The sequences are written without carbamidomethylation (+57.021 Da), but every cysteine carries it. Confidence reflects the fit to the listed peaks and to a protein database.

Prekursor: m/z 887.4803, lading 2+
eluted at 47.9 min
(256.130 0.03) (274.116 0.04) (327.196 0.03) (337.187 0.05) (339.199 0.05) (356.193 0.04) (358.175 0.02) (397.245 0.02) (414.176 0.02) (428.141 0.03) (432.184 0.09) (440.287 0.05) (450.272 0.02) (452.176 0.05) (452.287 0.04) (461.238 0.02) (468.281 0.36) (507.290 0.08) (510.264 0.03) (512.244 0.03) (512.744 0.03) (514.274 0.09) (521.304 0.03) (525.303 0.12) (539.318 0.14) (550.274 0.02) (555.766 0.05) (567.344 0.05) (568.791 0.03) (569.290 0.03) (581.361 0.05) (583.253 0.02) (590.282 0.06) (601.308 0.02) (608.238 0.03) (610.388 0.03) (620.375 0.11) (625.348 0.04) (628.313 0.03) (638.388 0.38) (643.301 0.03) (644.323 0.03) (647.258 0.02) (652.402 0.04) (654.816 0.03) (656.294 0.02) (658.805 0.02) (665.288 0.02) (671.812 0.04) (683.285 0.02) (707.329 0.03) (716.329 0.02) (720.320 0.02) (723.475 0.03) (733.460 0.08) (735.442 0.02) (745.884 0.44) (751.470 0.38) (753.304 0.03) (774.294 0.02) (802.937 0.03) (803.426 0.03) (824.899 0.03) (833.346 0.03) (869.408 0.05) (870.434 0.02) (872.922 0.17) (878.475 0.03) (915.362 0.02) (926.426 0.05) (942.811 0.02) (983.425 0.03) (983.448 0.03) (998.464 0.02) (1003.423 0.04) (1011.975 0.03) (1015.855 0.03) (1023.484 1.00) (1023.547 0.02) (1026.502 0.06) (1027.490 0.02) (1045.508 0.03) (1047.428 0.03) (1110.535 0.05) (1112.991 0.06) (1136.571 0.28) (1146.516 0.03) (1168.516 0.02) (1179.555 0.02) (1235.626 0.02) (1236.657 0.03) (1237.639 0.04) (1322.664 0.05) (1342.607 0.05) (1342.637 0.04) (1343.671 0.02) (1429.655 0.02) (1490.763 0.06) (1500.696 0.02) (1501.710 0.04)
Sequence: VAIPASVLPGPEEPGGQR, 0.90
Chemical formula: C78H128N22O25; Theoretical neutral mass: 1772.9421 Da; Mass error: +2.2 ppm; Cleavages seen: 8 of 17; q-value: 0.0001; From protein: Nestin (NES, P48681); Organism: Homo sapiens
What each peak is:
256.130,int(PAS)
397.245,int(SVLP)
452.287,b5
468.281,int(PASVL)
512.244,y10++
512.744,y10++ iso1
514.274,y5
521.304,b6-H2O
539.318,b6
568.791,y11++
569.290,y11++ iso1
610.388,a7
620.375,b7-H2O
638.388,b7
723.475,a8
733.460,b8-H2O
745.884,y15++
751.470,b8
869.408,y8
878.475,precursor-H2O++
926.426,y9
1023.484,y10
1136.571,y11
1235.626,y12
1322.664,y13
1490.763,y15

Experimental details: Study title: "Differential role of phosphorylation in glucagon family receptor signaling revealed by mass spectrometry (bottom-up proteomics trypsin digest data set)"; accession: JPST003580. The sample material stems from Homo sapiens. The study asks which C-terminal tail residues of glucagon-family class B1 GPCRs (GCGR, GIPR, GLP-1R) become phosphorylated after agonist stimulation. In this bottom-up dataset, HEK293-derived cells transiently expressing FLAG-tagged GCGR or GIPR were stimulated for 10 min with 1 µM native peptide agonist or DMSO vehicle. In a further GCGR experiment, cells were treated with a biotinylated agonist or antagonist and the receptor was enriched on streptavidin. Receptors were immunoprecipitated or enriched and digested with trypsin for phosphopeptide quantification. Proteolytic enzyme: trypsin.